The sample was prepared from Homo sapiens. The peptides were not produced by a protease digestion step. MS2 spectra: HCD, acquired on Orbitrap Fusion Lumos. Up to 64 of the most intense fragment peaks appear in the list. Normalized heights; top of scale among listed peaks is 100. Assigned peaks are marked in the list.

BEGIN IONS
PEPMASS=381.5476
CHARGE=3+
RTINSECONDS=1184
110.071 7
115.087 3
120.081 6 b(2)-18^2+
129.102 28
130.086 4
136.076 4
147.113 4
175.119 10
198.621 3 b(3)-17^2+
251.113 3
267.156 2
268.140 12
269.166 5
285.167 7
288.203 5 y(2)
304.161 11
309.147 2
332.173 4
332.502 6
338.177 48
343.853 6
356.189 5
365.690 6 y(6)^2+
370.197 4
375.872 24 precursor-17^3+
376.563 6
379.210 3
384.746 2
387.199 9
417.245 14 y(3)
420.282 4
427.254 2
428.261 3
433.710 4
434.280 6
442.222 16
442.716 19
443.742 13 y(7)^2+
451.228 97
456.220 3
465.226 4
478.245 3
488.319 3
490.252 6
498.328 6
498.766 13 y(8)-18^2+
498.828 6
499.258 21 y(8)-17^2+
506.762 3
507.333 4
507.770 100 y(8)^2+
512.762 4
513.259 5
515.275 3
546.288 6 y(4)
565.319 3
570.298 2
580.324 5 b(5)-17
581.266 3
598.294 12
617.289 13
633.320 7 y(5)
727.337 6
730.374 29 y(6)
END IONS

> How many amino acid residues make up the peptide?
Peptide length = 9 residues.

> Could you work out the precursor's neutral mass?
A neutral mass of 1141.621 Da follows from (m/z − 1.00728) × 3.

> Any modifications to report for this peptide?
No, there is none to report.

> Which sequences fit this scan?
KQRPSEERI - 0.99

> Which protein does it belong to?
Histone acetyltransferase KAT6A (KAT6A, Q92794), residues 24 to 32 (other genes whose proteins hold it: 1).

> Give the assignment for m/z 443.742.
The annotation at m/z 443.742 is y(7)^2+, which stands for the last 7 residues (RPSEERI), charge 2+.

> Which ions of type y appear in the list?
y2, y3, y4, y5, y6, y7 and y8.